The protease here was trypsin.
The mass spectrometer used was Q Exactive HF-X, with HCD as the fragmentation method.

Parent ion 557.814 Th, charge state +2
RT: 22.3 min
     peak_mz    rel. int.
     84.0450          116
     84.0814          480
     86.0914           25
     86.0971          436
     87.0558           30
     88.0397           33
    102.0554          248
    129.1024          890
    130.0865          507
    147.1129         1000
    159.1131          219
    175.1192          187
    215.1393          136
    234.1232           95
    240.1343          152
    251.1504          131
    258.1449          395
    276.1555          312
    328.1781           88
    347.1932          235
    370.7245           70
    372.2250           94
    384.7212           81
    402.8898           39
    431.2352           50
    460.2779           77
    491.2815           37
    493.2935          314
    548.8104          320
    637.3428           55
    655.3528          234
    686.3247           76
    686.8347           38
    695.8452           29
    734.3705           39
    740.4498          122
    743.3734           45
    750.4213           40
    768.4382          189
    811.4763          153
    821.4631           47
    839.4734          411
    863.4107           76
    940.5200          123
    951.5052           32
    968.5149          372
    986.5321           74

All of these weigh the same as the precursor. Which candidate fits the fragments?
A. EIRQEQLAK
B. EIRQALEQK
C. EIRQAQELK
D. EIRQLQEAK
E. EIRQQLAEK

EIRQQLAEK, choice E. The number of matched b and y ions is 3 for A, 3 for B, 3 for C, 6 for D and 11 for E.

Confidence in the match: confident, 99%
What each peak is: {"84.0450": "immonium E-H2O", "84.0814": "immonium K-NH3", "86.0971": "immonium L/I", "102.0554": "a1+", "129.1024": "y1-H2O+", "130.0865": "y1-NH3+", "147.1129": "y1+", "215.1393": "a2+", "258.1449": "y2-H2O+", "276.1555": "y2+", "328.1781": "b5++", "347.1932": "y3+", "384.7212": "b6++", "460.2779": "y4+", "493.2935": "y8++", "548.8104": "precursor-H2O++", "637.3428": "b5-H2O+", "655.3528": "b5+", "750.4213": "b6-H2O+", "768.4382": "b6+", "811.4763": "a7+", "821.4631": "b7-H2O+", "839.4734": "b7+", "940.5200": "a8+", "968.5149": "b8+"}